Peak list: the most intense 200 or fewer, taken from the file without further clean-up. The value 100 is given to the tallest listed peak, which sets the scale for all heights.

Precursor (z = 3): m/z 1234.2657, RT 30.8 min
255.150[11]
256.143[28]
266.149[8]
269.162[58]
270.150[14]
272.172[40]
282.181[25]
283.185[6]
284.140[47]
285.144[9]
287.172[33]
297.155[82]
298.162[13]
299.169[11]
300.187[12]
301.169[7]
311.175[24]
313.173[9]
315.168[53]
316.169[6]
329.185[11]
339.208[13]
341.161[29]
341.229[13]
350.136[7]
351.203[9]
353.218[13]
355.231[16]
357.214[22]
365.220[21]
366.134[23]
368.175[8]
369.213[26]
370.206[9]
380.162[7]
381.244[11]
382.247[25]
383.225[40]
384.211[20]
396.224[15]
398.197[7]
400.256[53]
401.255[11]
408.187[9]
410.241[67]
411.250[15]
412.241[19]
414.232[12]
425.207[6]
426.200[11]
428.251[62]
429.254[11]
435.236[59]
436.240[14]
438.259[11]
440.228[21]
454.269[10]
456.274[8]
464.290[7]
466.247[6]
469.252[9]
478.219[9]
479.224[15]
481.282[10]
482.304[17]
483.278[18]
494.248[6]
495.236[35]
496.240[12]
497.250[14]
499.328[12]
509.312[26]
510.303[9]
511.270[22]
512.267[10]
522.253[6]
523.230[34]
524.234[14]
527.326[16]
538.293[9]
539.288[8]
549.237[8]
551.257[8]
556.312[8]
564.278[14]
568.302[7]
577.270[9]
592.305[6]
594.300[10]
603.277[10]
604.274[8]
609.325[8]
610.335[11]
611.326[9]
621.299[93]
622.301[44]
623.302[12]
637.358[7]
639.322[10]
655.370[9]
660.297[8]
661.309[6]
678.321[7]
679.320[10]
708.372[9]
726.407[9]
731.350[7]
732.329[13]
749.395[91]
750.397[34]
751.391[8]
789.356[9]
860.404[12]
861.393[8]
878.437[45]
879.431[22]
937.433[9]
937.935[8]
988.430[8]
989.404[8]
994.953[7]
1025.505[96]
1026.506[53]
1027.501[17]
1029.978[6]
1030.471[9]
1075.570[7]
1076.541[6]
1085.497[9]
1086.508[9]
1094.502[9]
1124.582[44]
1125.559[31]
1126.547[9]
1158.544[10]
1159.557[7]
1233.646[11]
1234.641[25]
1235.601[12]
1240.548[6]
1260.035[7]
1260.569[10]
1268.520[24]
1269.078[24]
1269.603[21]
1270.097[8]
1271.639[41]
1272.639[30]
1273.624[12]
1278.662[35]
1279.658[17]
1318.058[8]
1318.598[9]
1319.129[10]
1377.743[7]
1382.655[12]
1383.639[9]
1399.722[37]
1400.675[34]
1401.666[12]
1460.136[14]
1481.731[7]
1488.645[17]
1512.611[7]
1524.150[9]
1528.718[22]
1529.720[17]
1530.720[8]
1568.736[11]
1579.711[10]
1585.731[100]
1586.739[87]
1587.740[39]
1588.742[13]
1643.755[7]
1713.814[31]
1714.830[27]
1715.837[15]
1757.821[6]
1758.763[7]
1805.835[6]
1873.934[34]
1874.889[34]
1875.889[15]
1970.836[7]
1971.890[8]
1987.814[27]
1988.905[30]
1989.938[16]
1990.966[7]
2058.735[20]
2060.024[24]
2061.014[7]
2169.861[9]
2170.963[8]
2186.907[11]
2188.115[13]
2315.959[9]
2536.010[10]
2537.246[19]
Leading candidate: AGSVLVQAGPWVGYEQANC(cam)KGEQFVFEKGEYPR - confident, 99%
Calculated mass: 3699.7780 Da
Mass error: -0.7 ppm
Cleavages seen: 16 of 32
Protein match: Beta-crystallin B2 (Crybb2, P62696)
Stretches of unproven order: A1-V4, G9-Y14, E15-Q16, A17-Q23, P32-R33
Fragment matches:
y2-NH3	255.150
y2	272.172
a4	287.172
b4-H2O	297.155
b4-H2O isotope	298.162
VQA internal	299.169
b4	315.168
b4 isotope	316.169
GPW internal	341.161
GYE internal	350.136
GSVL internal	357.214
a5	400.256
a5 isotope	401.255
b5-H2O	410.241
b5	428.251
b5 isotope	429.254
y3	435.236
y3 isotope	436.240
GPWV internal	440.228
b6-H2O	509.312
b6	527.326
y4	564.278
y5	621.299
y5 isotope	622.301
y5 2nd isotope	623.302
b7	655.370
b8	726.407
y6	749.395
y6 isotope	750.397
y7	878.437
y8	1025.505
y8 isotope	1026.506
y8 2nd isotope	1027.501
y17^2	1029.978
y18-NH3^2	1085.497
y9	1124.582
y19^2	1158.544
y10	1271.639
y10 isotope	1272.639
y13-NH3	1568.736

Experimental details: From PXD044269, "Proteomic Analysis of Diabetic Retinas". Sample organism: Mus musculus. Conditions of this sample: strain: C57BL/6J; material: retina; extract: global proteome (no glycan enrichment). For digestion, trypsin was used. The measurements used LTQ Orbitrap Velos as the mass spectrometer and HCD for fragmentation.